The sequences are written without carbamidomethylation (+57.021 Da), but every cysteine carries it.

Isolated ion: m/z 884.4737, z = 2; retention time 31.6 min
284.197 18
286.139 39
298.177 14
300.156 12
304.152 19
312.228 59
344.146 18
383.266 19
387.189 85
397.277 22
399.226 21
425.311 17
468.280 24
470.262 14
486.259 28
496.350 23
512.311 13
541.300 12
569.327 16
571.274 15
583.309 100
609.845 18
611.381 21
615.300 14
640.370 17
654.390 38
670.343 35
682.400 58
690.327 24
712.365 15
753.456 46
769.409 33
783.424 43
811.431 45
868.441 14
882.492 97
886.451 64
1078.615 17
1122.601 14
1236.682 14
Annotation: 304.152 y3; 690.327 y7; 886.451 y9; 312.228 b3; 425.311 b4; 496.350 b5; 611.381 b6; 753.456 b8; 882.492 b9; 1078.615 b11; 1236.682 b13; 286.139 y3-H2O; 571.274 y6-H2O; 868.441 y9-H2O; 284.197 int. VLA; 298.177 int. PVT; 300.156 int. LAD; 344.146 int. DVE; 387.189 int. TGID; 399.226 int. VLAD; 468.280 int. PVTGI; 583.309 int. PVTGID
Best hit: VLVLADAAEPVTGIDVEG
Reliability: 0.99
Elemental formula: C78H130N18O28; Backbone bonds with an ion: 9 of 17; Source protein: ATP synthase epsilon chain (atpC, Q1CX38); Observed mass: 1766.933 Da; Specificity: one end was not made by the enzyme; Order taken from the database: V1-V3, P10-V11, T12-G13, I14-D15, V16-G18

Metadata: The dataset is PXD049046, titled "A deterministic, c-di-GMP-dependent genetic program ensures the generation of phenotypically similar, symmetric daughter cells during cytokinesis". Sampled organism(s): Myxococcus xanthus. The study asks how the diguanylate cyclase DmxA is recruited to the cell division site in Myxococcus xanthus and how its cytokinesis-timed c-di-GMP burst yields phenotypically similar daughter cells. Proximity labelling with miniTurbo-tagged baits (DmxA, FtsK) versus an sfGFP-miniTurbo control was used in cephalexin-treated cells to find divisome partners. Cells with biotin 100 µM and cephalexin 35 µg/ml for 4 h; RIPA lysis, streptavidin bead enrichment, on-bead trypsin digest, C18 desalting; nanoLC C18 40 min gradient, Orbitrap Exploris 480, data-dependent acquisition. Conditions of this sample: material: cells; treatment: biotin 100 µM and cephalexin 35 µg/ml; time: 4 h; medium: 1% CTT liquid medium; extract: streptavidin enrichment of biotinylated proteins, on-bead tryptic digest. The sample was digested using trypsin. Measured on Orbitrap Exploris 480 (HCD).